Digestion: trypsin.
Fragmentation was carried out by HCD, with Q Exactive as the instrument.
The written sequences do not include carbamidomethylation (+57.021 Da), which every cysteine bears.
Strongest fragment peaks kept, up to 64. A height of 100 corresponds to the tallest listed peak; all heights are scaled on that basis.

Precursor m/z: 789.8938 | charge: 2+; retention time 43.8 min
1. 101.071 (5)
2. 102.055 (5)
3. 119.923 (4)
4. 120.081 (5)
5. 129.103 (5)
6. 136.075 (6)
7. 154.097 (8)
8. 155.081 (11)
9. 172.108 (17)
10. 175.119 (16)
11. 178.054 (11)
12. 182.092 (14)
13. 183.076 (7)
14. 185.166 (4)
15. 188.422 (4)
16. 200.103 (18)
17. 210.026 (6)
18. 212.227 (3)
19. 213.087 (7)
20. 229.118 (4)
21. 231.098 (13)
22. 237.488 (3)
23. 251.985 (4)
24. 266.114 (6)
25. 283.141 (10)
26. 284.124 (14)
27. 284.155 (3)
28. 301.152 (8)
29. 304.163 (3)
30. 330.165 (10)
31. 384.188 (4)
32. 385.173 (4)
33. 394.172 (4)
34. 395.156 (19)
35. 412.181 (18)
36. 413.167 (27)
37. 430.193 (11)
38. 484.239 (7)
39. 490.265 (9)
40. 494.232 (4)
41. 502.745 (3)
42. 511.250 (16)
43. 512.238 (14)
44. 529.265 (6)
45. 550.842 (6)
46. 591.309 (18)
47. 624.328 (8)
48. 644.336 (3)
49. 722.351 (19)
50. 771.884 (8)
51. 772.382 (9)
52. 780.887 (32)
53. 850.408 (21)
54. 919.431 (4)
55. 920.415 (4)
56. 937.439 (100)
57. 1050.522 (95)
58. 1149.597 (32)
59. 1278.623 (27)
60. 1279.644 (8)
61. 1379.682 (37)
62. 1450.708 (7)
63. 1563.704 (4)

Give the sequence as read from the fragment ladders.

Precursor (2+) at m/z 789.8938: neutral mass 1577.773 Da.

Here is the y series, read from the C-terminus and starting from water plus a proton (19.018):
y1 175.119: +156.101 = R
y2 304.163: +129.044 = E
y4 490.265: +186.102 = a gap consistent with S + V
y5 591.309: +101.044 = T
y6 722.351: +131.042 = M
y7 850.408: +128.057 = Q
y8 937.439: +87.031 = S
y9 1050.522: +113.083 = L/I
y10 1149.597: +99.075 = V
y11 1278.623: +129.026 = E
y12 1379.682: +101.059 = T
y13 1450.708: +71.026 = A
How far from the last y ion to MH+? 128.07 = Q

Here is the b series, read from the N-terminus and starting from a proton (1.007):
b2 200.103: +199.096 = a gap consistent with A + Q
b3 301.152: +101.049 = T
b4 430.193: +129.041 = E
b5 529.265: +99.072 = V

Together the steps give QATEVLSQMT[186.102 Da]ER, with each open stretch written as its mass. Each L may be isoleucine.

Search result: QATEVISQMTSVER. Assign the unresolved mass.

- SV: calculated 186.100, observed 186.102
Peptide mass: 1577.772 Da (calculated).

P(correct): 0.99
Peak assignments: 101.07 a1; 102.06 Imm-E; 172.11 a2; 175.12 y1; 182.09 b2-H2O; 183.08 b2-NH3; 200.10 b2; 213.09 int(TE-H2O); 229.12 int(EV); 231.10 int(TE); 283.14 b3-H2O; 284.12 b3-NH3; 301.15 b3; 304.16 y2; 330.17 int(TEV); 412.18 b4-H2O; 413.17 b4-NH3; 430.19 b4; 490.27 y4; 511.25 b5-H2O; 512.24 b5-NH3; 529.27 b5; 591.31 y5; 624.33 b6-H2O; 722.35 y6; 780.89 precursor-H2O 2+; 850.41 y7; 919.43 y8-H2O; 920.42 y8-NH3; 937.44 y8; 1050.52 y9; 1149.60 y10; 1278.62 y11; 1379.68 y12; 1450.71 y13